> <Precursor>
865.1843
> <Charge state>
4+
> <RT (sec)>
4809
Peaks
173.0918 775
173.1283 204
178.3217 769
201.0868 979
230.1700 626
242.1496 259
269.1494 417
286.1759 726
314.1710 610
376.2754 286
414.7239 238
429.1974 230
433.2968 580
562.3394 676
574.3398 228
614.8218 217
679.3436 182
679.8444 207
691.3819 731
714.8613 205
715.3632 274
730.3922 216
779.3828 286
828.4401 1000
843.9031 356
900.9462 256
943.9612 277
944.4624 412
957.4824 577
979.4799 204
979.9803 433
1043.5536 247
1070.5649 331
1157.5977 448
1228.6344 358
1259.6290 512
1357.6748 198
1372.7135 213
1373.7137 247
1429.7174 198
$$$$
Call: [TMT6plex]-QIDQEK[Lactyl]SELQASLEEAEASLEHEEGK[TMT6plex]
Match probability: 75%
Alternatives: none of these (prob. 25%)
Precursor neutral mass: 3456.708 Da
Fragment ions: EA-CO internal = 173.0918 | EA internal = 201.0868 | intact tag = 230.1700 | LQ internal = 242.1496 | y1 = 376.2754 | y5++ = 414.7239 | y2 = 433.2968 | y3 = 562.3394 | y9++ = 614.8218 | y10++ = 679.3436 | y10++ iso1 = 679.8444 | y4 = 691.3819 | y11++ = 714.8613 | y11++ iso1 = 715.3632 | y12++ = 779.3828 | y5 = 828.4401 | y13++ = 843.9031 | y15++ = 943.9612 | y15++ iso1 = 944.4624 | y6 = 957.4824 | y16++ = 979.4799 | y16++ iso1 = 979.9803 | b6 = 1043.5536 | y7 = 1070.5649 | y8 = 1157.5977 | y9 = 1228.6344 | b8 = 1259.6290 | y10 = 1357.6748 | b9 = 1372.7135 | b9 iso1 = 1373.7137

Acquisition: The sample derives from Mus musculus. Recorded for this sample: strain: C57BL/6J; material: quadriceps muscle; extract: TiO2 phosphopeptide enrichment (acetyl-lysine flow-through); sex: female; mixed groups: young, aged, aged + Corylin, pooled reference. Proteins were digested with trypsin. Measurements were performed with Orbitrap Fusion Lumos as the instrument.